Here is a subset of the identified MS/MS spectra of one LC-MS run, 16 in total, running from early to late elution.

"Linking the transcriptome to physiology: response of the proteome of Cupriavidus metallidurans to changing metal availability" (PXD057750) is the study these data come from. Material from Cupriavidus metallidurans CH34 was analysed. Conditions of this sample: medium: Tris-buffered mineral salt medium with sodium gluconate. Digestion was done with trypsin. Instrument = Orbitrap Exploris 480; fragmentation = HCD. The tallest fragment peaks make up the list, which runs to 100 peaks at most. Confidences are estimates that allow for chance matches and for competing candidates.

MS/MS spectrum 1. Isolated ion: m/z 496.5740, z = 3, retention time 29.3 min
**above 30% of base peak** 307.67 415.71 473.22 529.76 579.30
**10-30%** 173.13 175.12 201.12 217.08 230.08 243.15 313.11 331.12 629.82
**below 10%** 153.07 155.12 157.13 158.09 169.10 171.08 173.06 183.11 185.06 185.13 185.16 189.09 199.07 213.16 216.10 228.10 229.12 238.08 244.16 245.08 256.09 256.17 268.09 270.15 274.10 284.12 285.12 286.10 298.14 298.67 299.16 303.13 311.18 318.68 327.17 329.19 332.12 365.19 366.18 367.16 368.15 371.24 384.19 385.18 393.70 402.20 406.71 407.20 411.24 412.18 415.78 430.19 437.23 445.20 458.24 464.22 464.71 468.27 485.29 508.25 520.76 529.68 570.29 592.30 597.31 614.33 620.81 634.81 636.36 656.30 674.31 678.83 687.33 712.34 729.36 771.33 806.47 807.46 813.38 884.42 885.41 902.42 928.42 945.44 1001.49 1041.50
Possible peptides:
#1 GGDTVIDTDEGPRR, 99%
Error: -0.7 ppm | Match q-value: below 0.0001 | Residues the ladder does not order: G11-R13
Ions assigned: 175.12 -> y1, 485.29 -> y4, 243.15 -> y4++, 614.33 -> y5, 307.67 -> y5++, 729.36 -> y6, 365.19 -> y6++, 415.71 -> y7++, 945.44 -> y8, 473.22 -> y8++, 529.76 -> y9++, 579.30 -> y10++, 629.82 -> y11++, 687.33 -> y12++, 230.08 -> b3, 331.12 -> b4, 430.19 -> b5, 158.09 -> y1-NH3, 411.24 -> y3-NH3, 468.27 -> y4-NH3, 597.31 -> y5-NH3, 298.67 -> y5-H2O++, 712.34 -> y6-NH3, 813.38 -> y7-NH3, 406.71 -> y7-H2O++, 407.20 -> y7-NH3++, 928.42 -> y8-NH3, 464.22 -> y8-H2O++, 464.71 -> y8-NH3++, 1041.50 -> y9-NH3, 520.76 -> y9-H2O++, 570.29 -> y10-H2O++, 313.11 -> b4-H2O, 412.18 -> b5-H2O, 303.13 -> a4, 402.20 -> a5, 173.06 -> internal GD, 173.13 -> internal TV-CO, 183.11 -> internal TV-H2O, 185.16 -> internal VI-CO, 189.09 -> internal DT-CO, 199.07 -> internal DT-H2O, 201.12 -> internal TV, 213.16 -> internal VI, 217.08 -> internal DT, 229.12 -> internal ID, 245.08 -> internal DE, 256.09 -> internal GDT-H2O, 274.10 -> internal GDT, 284.12 -> internal EGP, 311.18 -> internal GPR

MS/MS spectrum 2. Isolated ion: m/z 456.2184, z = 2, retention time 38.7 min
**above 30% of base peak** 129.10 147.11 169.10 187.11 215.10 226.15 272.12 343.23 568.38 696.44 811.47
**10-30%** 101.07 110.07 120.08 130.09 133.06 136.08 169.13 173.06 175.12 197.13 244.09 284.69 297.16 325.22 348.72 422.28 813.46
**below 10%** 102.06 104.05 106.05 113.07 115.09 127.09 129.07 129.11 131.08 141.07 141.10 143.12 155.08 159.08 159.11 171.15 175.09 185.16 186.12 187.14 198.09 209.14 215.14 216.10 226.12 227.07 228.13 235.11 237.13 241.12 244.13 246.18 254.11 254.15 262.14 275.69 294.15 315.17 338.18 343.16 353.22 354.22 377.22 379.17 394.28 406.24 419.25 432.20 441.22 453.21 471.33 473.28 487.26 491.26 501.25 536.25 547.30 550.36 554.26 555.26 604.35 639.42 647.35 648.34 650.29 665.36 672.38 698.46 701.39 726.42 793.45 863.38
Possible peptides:
#1 DQLNFM[+15.9949]K, 90%
Error: +0.4 ppm | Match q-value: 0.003 | Residues the ladder does not order: D1-Q2
Ions assigned: 147.11 -> y1, 294.15 -> y2, 441.22 -> y3, 555.26 -> y4, 244.09 -> b2, 129.10 -> y1-H2O, 130.09 -> y1-NH3, 377.22 -> y3-CH4SO, 491.26 -> y4-CH4SO, 604.35 -> y5-CH4SO, 227.07 -> b2-NH3, 453.21 -> b4-H2O, 101.07 -> Q immonium, 104.05 -> M immonium, 120.08 -> F immonium

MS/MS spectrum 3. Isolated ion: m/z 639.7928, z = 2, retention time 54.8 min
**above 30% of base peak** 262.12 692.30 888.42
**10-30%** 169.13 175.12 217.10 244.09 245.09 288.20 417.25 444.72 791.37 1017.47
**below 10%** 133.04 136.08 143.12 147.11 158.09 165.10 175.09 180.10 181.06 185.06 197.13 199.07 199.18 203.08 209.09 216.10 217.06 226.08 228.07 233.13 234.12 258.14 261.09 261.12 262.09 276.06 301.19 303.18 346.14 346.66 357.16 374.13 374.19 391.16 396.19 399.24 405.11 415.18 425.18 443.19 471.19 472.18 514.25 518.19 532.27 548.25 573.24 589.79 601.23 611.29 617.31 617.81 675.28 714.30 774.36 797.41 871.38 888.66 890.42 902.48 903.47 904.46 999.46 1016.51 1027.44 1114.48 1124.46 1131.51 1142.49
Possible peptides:
#1 FNEPVC[+57.0215]DELR, 99%
Error: +0.0 ppm | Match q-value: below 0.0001 | Residues the ladder does not order: none
Ions assigned: 175.12 -> y1, 288.20 -> y2, 417.25 -> y3, 532.27 -> y4, 692.30 -> y5, 346.66 -> y5++, 791.37 -> y6, 396.19 -> y6++, 888.42 -> y7, 444.72 -> y7++, 1017.47 -> y8, 1131.51 -> y9, 262.12 -> b2, 391.16 -> b3, 158.09 -> y1-NH3, 399.24 -> y3-H2O, 675.28 -> y5-NH3, 999.46 -> y8-H2O, 1114.48 -> y9-NH3, 245.09 -> b2-NH3, 374.13 -> b3-NH3, 234.12 -> a2, 169.13 -> internal PV-CO, 197.13 -> internal PV, 216.10 -> internal NE-CO, 226.08 -> internal NE-H2O, 244.09 -> internal NE, 276.06 -> internal C[+57.0215]D, 357.16 -> internal PVC[+57.0215], 405.11 -> internal C[+57.0215]DE, 472.18 -> internal PVC[+57.0215]D, 518.19 -> internal C[+57.0215]DEL, 601.23 -> internal PVC[+57.0215]DE, 133.04 -> C(cam) immonium

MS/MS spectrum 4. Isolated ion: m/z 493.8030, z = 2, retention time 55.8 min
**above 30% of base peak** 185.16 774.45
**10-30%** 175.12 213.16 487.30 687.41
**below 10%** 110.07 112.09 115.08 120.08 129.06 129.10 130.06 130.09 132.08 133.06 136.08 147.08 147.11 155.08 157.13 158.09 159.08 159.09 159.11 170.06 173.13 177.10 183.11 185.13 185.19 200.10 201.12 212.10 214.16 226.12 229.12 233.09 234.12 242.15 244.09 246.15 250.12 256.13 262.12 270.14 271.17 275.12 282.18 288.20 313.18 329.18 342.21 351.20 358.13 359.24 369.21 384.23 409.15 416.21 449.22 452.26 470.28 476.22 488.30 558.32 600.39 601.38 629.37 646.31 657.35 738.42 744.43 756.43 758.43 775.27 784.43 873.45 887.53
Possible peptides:
#1 VISSIQALR, 99%
Error: -0.6 ppm | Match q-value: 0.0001 | Residues the ladder does not order: none
Ions assigned: 175.12 -> y1, 288.20 -> y2, 359.24 -> y3, 487.30 -> y4, 600.39 -> y5, 687.41 -> y6, 774.45 -> y7, 887.53 -> y8, 213.16 -> b2, 158.09 -> y1-NH3, 271.17 -> y2-NH3, 342.21 -> y3-NH3, 470.28 -> y4-NH3, 756.43 -> y7-H2O, 282.18 -> b3-H2O, 369.21 -> b4-H2O, 185.16 -> a2, 157.13 -> internal AL-CO, 173.13 -> internal IS-CO, 185.13 -> internal AL, 200.10 -> internal QA, 201.12 -> internal IS, 242.15 -> internal IQ, 313.18 -> internal IQA, 329.18 -> internal SIQ, 112.09 -> R-NH3 immonium

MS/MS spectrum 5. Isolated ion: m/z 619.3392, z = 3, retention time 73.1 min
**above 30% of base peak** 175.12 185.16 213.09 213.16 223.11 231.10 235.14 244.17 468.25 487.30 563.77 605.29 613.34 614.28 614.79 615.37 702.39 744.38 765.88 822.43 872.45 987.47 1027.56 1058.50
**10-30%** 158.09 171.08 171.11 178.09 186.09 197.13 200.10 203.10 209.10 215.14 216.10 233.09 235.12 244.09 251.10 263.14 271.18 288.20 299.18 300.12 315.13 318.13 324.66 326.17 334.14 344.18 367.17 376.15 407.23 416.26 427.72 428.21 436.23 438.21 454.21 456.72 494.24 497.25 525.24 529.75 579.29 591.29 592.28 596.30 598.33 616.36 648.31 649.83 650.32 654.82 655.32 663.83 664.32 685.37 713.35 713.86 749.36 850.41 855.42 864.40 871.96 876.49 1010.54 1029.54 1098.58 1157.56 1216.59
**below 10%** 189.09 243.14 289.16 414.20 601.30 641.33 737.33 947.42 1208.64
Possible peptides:
#1 IVLASRPEAAVTPDNFR, 99%
Error: +0.3 ppm | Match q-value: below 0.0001 | Residues the ladder does not order: A4-R6, P7-V11, P13-D14, N15-F16
Ions assigned: 175.12 -> y1, 436.23 -> y3, 648.31 -> y5, 324.66 -> y5++, 749.36 -> y6, 1216.59 -> y11, 765.88 -> y14++, 822.43 -> y15++, 871.96 -> y16++, 213.16 -> b2, 158.09 -> y1-NH3, 702.39 -> b14-NH3++, 185.16 -> a2, 613.34 -> precursor-H2O+++
Further peaks fit a co-eluting peptide: YVDGRPHSVDTVVLSTQHAPDISQAQIR, charge 5, m/z 618.72; its peaks: 263.14 -> b2, 288.20 -> y2, 416.26 -> y3, 487.30 -> y4, 591.29 -> b5, 1027.56 -> y9, 1098.58 -> y10

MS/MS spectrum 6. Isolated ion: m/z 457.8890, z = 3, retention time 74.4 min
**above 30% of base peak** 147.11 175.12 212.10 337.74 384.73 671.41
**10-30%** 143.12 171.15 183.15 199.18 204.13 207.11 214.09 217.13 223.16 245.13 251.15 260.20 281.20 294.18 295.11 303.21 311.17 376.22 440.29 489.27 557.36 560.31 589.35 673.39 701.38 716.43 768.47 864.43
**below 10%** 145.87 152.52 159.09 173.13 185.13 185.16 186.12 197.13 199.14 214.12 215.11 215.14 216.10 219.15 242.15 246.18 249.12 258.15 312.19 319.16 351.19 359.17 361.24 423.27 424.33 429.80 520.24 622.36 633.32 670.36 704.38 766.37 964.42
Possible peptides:
#1 GGVFM[+15.9949]YPWDKR, 90%
Error: +0.7 ppm | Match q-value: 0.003 | Residues the ladder does not order: G1-V3, F4-M5, P7-D9
Ions assigned: 175.12 -> y1, 303.21 -> y2, 701.38 -> y5, 351.19 -> y5++, 864.43 -> y6, 214.12 -> b3, 186.12 -> a3, 159.09 -> W immonium

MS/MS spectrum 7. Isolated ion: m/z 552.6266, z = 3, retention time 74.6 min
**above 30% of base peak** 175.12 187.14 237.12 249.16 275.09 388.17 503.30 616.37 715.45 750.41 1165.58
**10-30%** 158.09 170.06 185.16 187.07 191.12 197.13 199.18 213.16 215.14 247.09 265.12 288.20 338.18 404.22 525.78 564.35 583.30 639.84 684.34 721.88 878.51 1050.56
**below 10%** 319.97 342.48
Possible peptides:
#1 ITYIDGDKGELLYR, 99%
Error: +0.8 ppm | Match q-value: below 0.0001 | Residues the ladder does not order: I1-T2, G6-D7, G9-E10
Ions assigned: 175.12 -> y1, 338.18 -> y2, 564.35 -> y4, 750.41 -> y6, 878.51 -> y7, 1050.56 -> y9, 525.78 -> y9++, 1165.58 -> y10, 583.30 -> y10++, 639.84 -> y11++, 215.14 -> b2, 158.09 -> y1-NH3, 197.13 -> b2-H2O, 187.14 -> a2

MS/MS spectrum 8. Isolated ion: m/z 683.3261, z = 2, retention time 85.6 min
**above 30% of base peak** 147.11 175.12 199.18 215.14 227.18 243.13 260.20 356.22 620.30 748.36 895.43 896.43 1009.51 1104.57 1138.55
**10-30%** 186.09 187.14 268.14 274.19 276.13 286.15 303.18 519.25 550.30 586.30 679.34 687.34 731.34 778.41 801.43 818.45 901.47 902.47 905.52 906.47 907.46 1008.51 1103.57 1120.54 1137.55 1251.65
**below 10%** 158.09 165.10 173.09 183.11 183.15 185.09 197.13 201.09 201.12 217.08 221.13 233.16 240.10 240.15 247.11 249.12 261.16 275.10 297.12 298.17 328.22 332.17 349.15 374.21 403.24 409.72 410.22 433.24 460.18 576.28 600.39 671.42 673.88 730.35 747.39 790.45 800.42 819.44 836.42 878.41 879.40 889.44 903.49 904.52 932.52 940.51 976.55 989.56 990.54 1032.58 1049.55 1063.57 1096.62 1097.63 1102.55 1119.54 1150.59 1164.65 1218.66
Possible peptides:
#1 [-17.0265]-QYGQQVEFEVR, 90%
Error: +1.1 ppm | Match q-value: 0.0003 | Residues the ladder does not order: Q1-Y2, G3-Q4
Ions assigned: 175.12 -> y1, 274.19 -> y2, 403.24 -> y3, 550.30 -> y4, 679.34 -> y5, 778.41 -> y6, 906.47 -> y7, 275.10 -> b2, 460.18 -> b4, 158.09 -> y1-NH3, 889.44 -> y7-NH3, 247.11 -> a2
Further peaks fit a co-eluting peptide: TTTSASFAAGLALR, charge 2, m/z 683.87; its peaks: 600.39 -> y6, 671.42 -> y7, 905.52 -> y9, 976.55 -> y10

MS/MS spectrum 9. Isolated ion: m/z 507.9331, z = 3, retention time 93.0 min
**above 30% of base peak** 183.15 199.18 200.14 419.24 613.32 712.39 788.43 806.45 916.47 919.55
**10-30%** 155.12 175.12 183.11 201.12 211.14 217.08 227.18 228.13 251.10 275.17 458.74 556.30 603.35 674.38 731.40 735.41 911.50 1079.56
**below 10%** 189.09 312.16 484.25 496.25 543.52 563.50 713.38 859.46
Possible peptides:
#1 ILTDYGFVGHPFR, 99%
Error: -0.1 ppm | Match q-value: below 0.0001 | Residues the ladder does not order: T3-Y5, P11-F12
Ions assigned: 175.12 -> y1, 419.24 -> y3, 556.30 -> y4, 613.32 -> y5, 712.39 -> y6, 859.46 -> y7, 916.47 -> y8, 458.74 -> y8++, 227.18 -> b2, 199.18 -> a2

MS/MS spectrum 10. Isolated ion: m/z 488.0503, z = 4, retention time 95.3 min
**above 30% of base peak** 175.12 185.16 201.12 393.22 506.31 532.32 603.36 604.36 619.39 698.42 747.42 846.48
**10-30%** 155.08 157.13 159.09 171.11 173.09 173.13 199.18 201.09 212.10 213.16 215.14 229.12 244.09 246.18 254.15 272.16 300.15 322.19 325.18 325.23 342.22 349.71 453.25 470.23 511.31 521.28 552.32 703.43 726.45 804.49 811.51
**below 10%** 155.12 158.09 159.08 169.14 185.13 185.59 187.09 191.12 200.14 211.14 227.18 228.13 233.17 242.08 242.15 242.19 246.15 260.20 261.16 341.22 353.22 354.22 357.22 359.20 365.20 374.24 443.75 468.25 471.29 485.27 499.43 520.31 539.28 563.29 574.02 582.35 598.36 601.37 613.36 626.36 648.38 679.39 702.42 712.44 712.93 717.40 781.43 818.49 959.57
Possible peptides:
#1 IVEAIKDQLKLPNLQVK, 99%
Error: -0.0 ppm | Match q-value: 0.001 | Residues the ladder does not order: I1-V2, A4-I5, D7-K10, N13-L14, V16-K17
Ions assigned: 246.18 -> y2, 374.24 -> y3, 601.37 -> y5, 698.42 -> y6, 349.71 -> y6++, 811.51 -> y7, 648.38 -> y11++, 712.44 -> y12++, 804.49 -> y14++, 213.16 -> b2, 357.22 -> y3-NH3, 582.35 -> y10-NH3++, 703.43 -> y12-H2O++, 185.16 -> a2, 300.15 -> internal VEA, 341.22 -> internal LQV, 453.25 -> internal PNLQ, 485.27 -> internal IKDQ, 552.32 -> internal PNLQV

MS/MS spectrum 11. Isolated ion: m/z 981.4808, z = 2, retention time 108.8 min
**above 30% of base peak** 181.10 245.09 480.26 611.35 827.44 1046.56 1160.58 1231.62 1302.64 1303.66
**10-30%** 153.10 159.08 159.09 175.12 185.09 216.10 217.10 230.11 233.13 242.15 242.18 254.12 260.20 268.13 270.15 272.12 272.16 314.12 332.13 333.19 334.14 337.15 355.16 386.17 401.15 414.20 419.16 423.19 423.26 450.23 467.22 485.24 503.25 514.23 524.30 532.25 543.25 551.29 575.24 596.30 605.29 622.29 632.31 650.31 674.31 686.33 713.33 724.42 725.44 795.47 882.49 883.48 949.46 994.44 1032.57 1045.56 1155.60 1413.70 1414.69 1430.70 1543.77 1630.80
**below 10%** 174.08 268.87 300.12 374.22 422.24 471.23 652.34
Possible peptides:
#1 M[+15.9949]PSSLQAADYSAISTYLK, 99%
Error: +0.9 ppm | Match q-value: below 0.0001 | Residues the ladder does not order: M1-P2, L17-K18
Ions assigned: 260.20 -> y2, 423.26 -> y3, 524.30 -> y4, 611.35 -> y5, 724.42 -> y6, 795.47 -> y7, 882.49 -> y8, 1045.56 -> y9, 1160.58 -> y10, 1231.62 -> y11, 1302.64 -> y12, 1430.70 -> y13, 1543.77 -> y14, 245.09 -> b2, 332.13 -> b3, 419.16 -> b4, 532.25 -> b5, 242.18 -> y2-H2O, 1413.70 -> y13-NH3, 181.10 -> b2-CH4SO, 268.13 -> b3-CH4SO, 314.12 -> b3-H2O, 355.16 -> b4-CH4SO, 401.15 -> b4-H2O, 514.23 -> b5-H2O, 596.30 -> b6-CH4SO, 713.33 -> b7-H2O, 217.10 -> a2, 159.08 -> internal SA, 185.09 -> internal PS, 242.15 -> internal LQ, 254.12 -> internal PSS-H2O, 272.12 -> internal PSS, 272.16 -> internal SAI

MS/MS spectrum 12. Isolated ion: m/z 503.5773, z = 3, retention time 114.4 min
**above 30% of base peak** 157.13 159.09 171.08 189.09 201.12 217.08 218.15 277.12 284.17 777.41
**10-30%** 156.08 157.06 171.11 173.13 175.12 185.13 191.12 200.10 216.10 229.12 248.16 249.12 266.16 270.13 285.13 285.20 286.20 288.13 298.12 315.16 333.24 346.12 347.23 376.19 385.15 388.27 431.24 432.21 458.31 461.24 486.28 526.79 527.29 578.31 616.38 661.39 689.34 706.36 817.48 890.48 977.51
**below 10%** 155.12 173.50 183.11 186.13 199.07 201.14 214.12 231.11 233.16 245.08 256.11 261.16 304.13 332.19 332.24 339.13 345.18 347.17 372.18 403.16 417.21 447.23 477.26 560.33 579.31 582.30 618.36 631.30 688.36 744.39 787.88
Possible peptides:
#1 TDEWSLAQFFHK, 99%
Error: +0.3 ppm | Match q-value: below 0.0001 | Residues the ladder does not order: T1-D2, H11-K12
Ions assigned: 284.17 -> y2, 431.24 -> y3, 578.31 -> y4, 706.36 -> y5, 777.41 -> y6, 890.48 -> y7, 977.51 -> y8, 582.30 -> y9++, 217.08 -> b2, 346.12 -> b3, 266.16 -> y2-H2O, 689.34 -> y5-NH3, 345.18 -> y5-NH3++, 199.07 -> b2-H2O, 189.09 -> a2, 347.17 -> internal AQF, 159.09 -> W immonium

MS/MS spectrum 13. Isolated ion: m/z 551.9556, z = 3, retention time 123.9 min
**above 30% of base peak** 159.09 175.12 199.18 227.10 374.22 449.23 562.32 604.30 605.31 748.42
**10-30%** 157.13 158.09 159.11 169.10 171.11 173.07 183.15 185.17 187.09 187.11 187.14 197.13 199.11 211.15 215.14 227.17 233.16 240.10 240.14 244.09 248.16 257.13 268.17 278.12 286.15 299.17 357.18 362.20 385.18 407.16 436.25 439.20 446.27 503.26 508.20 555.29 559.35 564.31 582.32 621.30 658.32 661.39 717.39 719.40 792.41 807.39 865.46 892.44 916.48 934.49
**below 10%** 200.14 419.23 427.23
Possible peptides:
#1 LTYNEVWSVLSNTK, 99%
Error: +2.4 ppm | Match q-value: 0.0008 | Residues the ladder does not order: L1-T2, Y3-E5, T13-K14
Ions assigned: 248.16 -> y2, 362.20 -> y3, 449.23 -> y4, 562.32 -> y5, 661.39 -> y6, 748.42 -> y7, 934.49 -> y8, 215.14 -> b2, 621.30 -> b5, 916.48 -> y8-H2O, 197.13 -> b2-H2O, 187.14 -> a2, 407.16 -> internal YNE, 508.20 -> internal TYNE, 159.09 -> W immonium

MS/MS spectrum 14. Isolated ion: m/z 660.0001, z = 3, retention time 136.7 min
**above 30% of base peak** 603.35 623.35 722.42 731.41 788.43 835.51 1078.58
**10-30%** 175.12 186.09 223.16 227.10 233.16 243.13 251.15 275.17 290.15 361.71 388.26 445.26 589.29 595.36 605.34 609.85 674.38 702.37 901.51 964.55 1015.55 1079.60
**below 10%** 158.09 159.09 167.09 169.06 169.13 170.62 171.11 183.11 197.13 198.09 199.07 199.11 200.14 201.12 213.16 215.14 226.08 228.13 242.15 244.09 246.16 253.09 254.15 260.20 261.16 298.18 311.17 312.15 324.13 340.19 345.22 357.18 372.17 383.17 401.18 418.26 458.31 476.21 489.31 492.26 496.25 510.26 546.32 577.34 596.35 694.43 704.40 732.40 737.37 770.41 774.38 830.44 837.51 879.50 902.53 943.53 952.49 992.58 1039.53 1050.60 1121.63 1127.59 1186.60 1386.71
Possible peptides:
#1 GQIGSNVESYLQLLADDR, 90%
Error: -0.9 ppm | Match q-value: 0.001 | Residues the ladder does not order: G1-Q2, I3-Y10, A15-D16
Ions assigned: 175.12 -> y1, 290.15 -> y2, 476.21 -> y4, 589.29 -> y5, 702.37 -> y6, 830.44 -> y7, 943.53 -> y8, 186.09 -> b2, 952.49 -> y17-NH3++, 169.06 -> b2-NH3, 158.09 -> a2
Further peaks fit a co-eluting peptide: HLGTTIVIENLGGAGGTIGAK, charge 3, m/z 660.37; its peaks: 251.15 -> b2, 275.17 -> y3, 388.26 -> y4, 489.31 -> y5, 510.26 -> b5, 546.32 -> y6, 603.35 -> y7, 623.35 -> b6, 674.38 -> y8, 722.42 -> b7, 731.41 -> y9, 788.43 -> y10, 835.51 -> b8, 901.51 -> y11, 964.55 -> b9, 1015.55 -> y12, 1078.58 -> b10

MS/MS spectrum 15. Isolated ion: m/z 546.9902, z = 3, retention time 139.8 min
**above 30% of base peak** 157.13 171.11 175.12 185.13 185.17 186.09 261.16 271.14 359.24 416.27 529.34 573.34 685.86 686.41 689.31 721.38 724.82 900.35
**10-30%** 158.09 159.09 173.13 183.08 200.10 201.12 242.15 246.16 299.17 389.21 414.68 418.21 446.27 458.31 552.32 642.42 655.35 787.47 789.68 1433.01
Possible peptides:
#1 ALIGQLQQTIDVLAR, 99%
Error: +1.4 ppm | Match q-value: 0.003 | Residues the ladder does not order: A1-L2, I3-Q8
Ions assigned: 175.12 -> y1, 246.16 -> y2, 359.24 -> y3, 458.31 -> y4, 573.34 -> y5, 686.41 -> y6, 787.47 -> y7, 185.13 -> b2, 158.09 -> y1-NH3, 157.13 -> a2, 299.17 -> internal IGQ

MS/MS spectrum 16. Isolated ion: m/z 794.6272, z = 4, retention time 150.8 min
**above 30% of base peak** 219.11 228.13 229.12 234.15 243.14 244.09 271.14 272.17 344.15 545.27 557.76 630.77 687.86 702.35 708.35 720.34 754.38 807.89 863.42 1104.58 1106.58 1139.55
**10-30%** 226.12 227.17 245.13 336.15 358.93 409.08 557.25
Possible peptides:
#1 DLDLMEINEAFAAQALAVHQQM[+15.9949]GWDQSK, 90%
Error: +1.5 ppm | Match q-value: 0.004 | Residues the ladder does not order: D1-L2, L4-M5, E6-Q14, A15-V18, H19-M22, G23-Q26, S27-K28
Ions assigned: 234.15 -> y2, 720.34 -> y6, 630.77 -> y10++, 807.89 -> y14++, 863.42 -> y23+++, 229.12 -> b2, 344.15 -> b3, 271.14 -> internal AAQ